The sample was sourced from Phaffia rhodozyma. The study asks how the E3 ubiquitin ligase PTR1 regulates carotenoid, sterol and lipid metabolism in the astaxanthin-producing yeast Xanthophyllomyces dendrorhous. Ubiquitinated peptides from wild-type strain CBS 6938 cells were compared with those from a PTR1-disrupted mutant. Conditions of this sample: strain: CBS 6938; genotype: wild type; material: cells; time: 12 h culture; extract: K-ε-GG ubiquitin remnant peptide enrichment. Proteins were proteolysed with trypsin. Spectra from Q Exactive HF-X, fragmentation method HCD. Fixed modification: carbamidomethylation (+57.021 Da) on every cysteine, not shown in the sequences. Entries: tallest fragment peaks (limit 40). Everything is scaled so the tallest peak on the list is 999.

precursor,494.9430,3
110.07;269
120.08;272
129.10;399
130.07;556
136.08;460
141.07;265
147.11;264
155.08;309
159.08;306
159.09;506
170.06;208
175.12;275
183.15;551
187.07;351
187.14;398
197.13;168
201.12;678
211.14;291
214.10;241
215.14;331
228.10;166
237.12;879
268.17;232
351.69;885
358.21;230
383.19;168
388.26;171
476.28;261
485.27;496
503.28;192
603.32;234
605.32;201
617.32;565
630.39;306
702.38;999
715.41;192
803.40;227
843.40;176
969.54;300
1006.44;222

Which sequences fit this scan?
  GEITLPGLPEK[GG]SK | 98%

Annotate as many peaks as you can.
702.38 y5, 351.69 y5 2+, 485.27 y8 2+, 129.10 y1-H2O, 187.07 b2, 159.08 a2, 969.54 y8, 147.11 y1, 476.28 y3, 268.17 internal-LPG, 605.32 y4, 383.19 b4-H2O

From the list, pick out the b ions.
b2.

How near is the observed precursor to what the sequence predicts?
Error -1.2 ppm vs. calculated m/z 494.9436.

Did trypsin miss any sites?
No site was missed.

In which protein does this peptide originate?
Branched-chain-amino-acid aminotransferase (A0A0F7SPC9), residues 286 to 298.